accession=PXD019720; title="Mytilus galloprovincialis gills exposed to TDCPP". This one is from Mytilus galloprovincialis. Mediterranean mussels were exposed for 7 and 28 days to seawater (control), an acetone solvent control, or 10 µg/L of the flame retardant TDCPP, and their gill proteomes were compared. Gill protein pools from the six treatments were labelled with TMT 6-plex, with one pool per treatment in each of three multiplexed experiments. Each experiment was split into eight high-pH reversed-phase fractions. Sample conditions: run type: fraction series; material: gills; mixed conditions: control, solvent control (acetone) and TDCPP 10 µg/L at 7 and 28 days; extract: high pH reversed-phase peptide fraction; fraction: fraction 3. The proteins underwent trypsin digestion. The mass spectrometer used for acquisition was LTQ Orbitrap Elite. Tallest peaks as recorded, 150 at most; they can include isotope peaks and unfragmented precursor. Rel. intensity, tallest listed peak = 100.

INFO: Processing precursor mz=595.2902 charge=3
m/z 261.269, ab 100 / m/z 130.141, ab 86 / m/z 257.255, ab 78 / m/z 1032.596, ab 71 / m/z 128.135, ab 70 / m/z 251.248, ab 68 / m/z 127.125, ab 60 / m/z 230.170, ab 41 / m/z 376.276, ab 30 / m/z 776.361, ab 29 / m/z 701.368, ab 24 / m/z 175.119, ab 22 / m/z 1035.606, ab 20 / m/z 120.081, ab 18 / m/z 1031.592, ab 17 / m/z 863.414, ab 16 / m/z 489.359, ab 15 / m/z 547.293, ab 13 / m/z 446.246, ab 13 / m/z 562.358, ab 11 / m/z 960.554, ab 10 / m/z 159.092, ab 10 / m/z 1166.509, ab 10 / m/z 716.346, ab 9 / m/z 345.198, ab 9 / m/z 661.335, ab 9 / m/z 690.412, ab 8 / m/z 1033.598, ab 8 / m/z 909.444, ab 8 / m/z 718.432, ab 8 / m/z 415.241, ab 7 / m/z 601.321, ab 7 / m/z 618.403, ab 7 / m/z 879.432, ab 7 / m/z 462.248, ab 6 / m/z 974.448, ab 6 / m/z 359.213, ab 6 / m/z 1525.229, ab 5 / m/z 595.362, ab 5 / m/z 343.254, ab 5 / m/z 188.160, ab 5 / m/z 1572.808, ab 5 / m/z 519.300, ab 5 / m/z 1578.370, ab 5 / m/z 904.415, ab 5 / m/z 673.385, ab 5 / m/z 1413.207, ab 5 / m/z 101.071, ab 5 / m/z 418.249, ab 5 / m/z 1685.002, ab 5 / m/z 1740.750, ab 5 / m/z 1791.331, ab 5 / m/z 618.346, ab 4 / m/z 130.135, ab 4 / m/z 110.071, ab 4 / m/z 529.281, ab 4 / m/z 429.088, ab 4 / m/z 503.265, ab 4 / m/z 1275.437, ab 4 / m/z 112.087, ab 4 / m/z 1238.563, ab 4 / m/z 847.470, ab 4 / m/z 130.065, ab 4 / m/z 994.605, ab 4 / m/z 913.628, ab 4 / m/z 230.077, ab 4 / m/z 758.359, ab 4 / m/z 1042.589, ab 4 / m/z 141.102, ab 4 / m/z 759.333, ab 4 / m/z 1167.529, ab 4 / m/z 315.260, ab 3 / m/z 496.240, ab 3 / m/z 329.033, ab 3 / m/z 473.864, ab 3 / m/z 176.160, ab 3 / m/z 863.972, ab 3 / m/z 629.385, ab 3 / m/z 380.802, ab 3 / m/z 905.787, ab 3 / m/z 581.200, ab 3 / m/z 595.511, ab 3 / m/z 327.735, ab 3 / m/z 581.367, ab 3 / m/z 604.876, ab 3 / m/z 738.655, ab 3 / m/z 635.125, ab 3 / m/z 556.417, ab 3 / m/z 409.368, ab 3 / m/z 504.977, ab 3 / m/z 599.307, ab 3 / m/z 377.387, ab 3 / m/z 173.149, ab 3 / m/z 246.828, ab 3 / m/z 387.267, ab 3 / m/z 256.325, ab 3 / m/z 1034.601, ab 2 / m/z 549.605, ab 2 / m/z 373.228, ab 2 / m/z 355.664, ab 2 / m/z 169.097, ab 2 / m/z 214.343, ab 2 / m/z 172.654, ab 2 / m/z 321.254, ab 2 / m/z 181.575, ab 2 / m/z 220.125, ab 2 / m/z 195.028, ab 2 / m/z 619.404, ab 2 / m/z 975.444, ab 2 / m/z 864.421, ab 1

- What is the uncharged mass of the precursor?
  Neutral mass: 1782.849 Da; formula: (m/z − 1.00728) × 3.

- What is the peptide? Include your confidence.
  [TMT6plex]-DTTNDQFDWTRR
Est. probability: 99%

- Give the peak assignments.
    175.12 y1
  618.35 y4
  345.20 b1
  446.25 b2
  547.29 b3
  661.34 b4
  776.36 b5
  904.42 b6
  1166.51 b8
  415.24 y3-17
  601.32 y4-17
  716.35 y5-17
  863.41 y6-17
  496.24 y7-17(2+)
  529.28 b3-18
  758.36 b5-18
  759.33 b5-17
  418.25 a2
  519.30 a3
  101.07 Imm-Q
  112.09 Imm-R-17
  120.08 Imm-F
  159.09 Imm-W
  230.17 cleaved tag
  127.13 tag reporter
  128.14 tag reporter
  130.14 tag reporter
  130.14 tag reporter
  864.42 y6-17 13C

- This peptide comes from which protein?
  Uncharacterized protein (MGAL_10B013252, A0A8B6GPB5), residues 892 to 903.